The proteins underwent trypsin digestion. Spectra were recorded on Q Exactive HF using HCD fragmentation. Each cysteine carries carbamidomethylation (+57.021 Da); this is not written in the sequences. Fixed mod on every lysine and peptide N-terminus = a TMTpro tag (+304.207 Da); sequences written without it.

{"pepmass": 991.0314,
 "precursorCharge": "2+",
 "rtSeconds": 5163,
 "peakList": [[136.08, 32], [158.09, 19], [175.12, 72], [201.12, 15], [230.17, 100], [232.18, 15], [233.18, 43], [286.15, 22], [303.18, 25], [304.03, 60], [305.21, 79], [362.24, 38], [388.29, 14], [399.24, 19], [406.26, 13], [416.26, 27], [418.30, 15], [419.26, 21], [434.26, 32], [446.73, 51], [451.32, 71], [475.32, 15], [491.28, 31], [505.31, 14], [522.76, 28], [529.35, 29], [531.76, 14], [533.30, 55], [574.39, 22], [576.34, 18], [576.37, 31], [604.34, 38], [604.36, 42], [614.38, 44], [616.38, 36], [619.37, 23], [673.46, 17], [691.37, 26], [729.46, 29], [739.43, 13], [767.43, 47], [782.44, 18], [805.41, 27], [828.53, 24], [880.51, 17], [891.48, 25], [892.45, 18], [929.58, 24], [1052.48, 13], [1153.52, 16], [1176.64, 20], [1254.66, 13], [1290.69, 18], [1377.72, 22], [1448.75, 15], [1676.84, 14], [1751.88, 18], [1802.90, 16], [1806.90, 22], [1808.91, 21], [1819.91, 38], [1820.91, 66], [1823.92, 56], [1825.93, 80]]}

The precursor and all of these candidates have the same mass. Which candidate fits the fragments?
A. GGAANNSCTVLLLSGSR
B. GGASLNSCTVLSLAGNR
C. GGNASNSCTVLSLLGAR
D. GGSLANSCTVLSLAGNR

The answer is C. The matched b and y ions number 4 for A, 5 for B, 21 for C and 6 for D.

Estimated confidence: 99%
Explained peaks: y1+ 175.12, y3+ 303.18, y4+ 416.26, y5+ 529.35, y6+ 616.38, y7+ 729.46, y8+ 828.53, y9+ 929.58, y11+ 1176.64, y12+ 1290.69, y13+ 1377.72, y14+ 1448.75, b1+ 362.24, b2+ 419.26, b3+ 533.30, b4+ 604.34, b5+ 691.37, b6+ 805.41, b7+ 892.45, b8+ 1052.48, b9+ 1153.52, y1-NH3+ 158.09, y3-NH3+ 286.15, y4-NH3+ 399.24, a3+ 505.31, a4+ 576.34, tag ion 305.21